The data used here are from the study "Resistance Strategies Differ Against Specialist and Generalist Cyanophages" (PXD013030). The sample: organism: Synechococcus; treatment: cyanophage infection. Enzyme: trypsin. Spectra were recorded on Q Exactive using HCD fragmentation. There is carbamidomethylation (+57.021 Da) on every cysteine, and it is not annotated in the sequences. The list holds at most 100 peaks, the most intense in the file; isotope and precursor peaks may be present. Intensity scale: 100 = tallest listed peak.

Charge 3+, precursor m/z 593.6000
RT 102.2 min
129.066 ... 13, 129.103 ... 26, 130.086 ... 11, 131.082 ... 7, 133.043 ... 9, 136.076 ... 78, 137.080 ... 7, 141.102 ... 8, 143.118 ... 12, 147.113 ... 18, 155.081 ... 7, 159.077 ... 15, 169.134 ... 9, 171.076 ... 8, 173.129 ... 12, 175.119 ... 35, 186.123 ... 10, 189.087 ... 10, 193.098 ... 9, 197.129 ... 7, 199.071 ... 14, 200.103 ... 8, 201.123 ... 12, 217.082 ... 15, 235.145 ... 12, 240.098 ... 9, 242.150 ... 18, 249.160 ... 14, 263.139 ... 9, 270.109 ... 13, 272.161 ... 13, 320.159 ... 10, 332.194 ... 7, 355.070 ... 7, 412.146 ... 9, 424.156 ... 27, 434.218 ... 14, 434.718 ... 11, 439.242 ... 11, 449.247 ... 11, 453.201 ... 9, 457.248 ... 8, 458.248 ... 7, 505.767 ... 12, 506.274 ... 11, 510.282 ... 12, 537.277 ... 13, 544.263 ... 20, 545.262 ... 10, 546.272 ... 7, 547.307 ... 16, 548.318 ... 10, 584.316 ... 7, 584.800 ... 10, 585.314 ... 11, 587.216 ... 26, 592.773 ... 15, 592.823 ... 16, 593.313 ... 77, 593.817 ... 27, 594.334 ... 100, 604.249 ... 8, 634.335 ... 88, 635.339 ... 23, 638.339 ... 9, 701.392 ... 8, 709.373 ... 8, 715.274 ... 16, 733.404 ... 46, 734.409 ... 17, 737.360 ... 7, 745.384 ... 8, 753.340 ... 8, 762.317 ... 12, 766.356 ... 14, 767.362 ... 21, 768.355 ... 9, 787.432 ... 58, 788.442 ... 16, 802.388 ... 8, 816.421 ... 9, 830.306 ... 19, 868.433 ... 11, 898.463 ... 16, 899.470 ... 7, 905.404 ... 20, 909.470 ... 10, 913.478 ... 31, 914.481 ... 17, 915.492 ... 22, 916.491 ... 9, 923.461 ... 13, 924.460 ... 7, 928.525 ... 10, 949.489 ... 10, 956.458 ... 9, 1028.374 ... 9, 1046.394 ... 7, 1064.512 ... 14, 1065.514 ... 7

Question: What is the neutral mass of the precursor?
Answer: Computed: 1777.778 Da. Method: (m/z − 1.00728) × 3.

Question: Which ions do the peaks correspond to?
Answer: y(1) +R 175.119, y(3) +CV 434.218, y(4) +L 547.307, y(5) +S 634.335, y(6) +V 733.404, y(8) +N(deam)T 949.489, y(9) +D 1064.512, b(4) 424.156, b(5) +Y 587.216, b(6) +Q 715.274, b(7) +D 830.306, b(9) +N(deam)T 1046.394, b(9)-H2O 1028.374, imm(C(cam)) 133.043, imm(Y) 136.076, imm(Y) isotope 137.080, y(5) isotope 635.339, y(6) isotope 734.409, y(9) isotope 1065.514

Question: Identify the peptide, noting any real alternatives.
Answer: HGDNYQDN(deam)TVSLCVR
Confidence: very high

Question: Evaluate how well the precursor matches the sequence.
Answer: The expected m/z is 593.5969, making the error +5.2 ppm.

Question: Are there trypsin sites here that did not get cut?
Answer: No, none.

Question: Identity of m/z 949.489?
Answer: What appears at m/z 949.489 is y(8), namely the last 8 residues (NTVSLCVR), charge 1+.

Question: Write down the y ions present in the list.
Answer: y1, y3, y4, y5, y6, y8 and y9.